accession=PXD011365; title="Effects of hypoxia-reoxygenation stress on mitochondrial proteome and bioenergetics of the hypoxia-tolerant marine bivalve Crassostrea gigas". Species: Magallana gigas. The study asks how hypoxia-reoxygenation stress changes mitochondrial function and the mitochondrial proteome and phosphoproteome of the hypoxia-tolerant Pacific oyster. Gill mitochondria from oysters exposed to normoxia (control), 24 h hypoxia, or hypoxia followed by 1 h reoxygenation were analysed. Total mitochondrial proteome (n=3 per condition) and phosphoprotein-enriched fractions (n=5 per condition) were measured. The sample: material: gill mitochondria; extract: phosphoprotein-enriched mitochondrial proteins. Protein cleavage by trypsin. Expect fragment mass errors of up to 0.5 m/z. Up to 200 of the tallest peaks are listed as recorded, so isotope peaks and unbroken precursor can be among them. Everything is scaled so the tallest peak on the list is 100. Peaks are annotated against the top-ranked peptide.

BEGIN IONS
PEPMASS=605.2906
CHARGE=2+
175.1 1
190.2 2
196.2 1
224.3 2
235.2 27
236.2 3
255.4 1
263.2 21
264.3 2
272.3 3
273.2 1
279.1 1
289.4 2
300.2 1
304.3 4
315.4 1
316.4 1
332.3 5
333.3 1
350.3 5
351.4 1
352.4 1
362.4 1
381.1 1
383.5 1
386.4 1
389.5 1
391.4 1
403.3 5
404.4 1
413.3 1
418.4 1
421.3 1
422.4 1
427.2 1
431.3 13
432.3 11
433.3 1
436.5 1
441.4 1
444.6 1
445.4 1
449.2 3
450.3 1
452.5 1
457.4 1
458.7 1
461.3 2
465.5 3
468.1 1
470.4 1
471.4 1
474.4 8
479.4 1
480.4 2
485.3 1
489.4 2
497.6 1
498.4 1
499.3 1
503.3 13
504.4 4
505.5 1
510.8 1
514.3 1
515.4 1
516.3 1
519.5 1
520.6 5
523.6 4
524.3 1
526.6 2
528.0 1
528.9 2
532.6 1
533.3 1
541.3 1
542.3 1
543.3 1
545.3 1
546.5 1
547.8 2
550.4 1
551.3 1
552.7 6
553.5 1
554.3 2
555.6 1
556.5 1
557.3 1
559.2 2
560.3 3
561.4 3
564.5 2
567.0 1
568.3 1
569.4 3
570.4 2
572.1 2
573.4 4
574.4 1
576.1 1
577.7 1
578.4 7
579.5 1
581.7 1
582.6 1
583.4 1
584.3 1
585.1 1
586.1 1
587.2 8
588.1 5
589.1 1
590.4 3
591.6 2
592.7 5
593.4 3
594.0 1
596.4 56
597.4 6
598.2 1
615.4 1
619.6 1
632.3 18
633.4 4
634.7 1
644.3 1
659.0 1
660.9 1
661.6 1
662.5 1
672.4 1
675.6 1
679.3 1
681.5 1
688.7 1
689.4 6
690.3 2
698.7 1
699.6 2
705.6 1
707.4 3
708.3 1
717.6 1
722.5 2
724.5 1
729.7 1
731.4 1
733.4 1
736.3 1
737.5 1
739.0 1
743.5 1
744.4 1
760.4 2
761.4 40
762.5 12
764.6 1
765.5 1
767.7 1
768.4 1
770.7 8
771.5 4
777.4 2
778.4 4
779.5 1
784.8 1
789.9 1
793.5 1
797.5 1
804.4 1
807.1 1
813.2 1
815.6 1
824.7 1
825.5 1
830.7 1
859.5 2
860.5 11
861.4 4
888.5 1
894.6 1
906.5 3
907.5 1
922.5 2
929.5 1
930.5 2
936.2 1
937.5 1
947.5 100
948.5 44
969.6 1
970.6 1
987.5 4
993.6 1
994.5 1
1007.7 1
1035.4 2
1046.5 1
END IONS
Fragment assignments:
  304.3 y2 +ER
  432.3 y3 +Q
  503.3 y4 +A
  632.3 y5 +E
  761.4 y6 +E
  860.5 y7 +V
  947.5 y8 +S
  474.4 y8++
  263.2 b2 +YV
  350.3 b3 +S
  449.2 b4 +V
  578.4 b5 +E
  707.4 b6 +E
  778.4 b7 +A
  906.5 b8 +Q
  930.5 y8-NH3
  332.3 b3-H2O
  431.3 b4-H2O
  560.3 b5-H2O
  689.4 b6-H2O
  760.4 b7-H2O
  235.2 a2
  596.4 precursor-H2O++
  351.4 b3 iso1
  433.3 y3 iso1
  450.3 b4 iso1
  504.4 y4 iso1
  579.5 b5 iso1
  633.4 y5 iso1
  690.3 b6-H2O iso1
  708.3 b6 iso1
  762.5 y6 iso1
  779.5 b7 iso1
  861.4 y7 iso1
  907.5 b8 iso1
  948.5 y8 iso1
Peptide call: YVSVEEAQER
Confidence in the match: very strong
Chemical formula: C51H80N14O20
Monoisotopic mass: 1208.5673 Da
Mass error: -0.6 ppm
Share of listed intensity explained: 65%
Bonds covered: 7 of 9
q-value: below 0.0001
Observed mass: 1208.567 Da
Order taken from the database: Y1-V2, E9-R10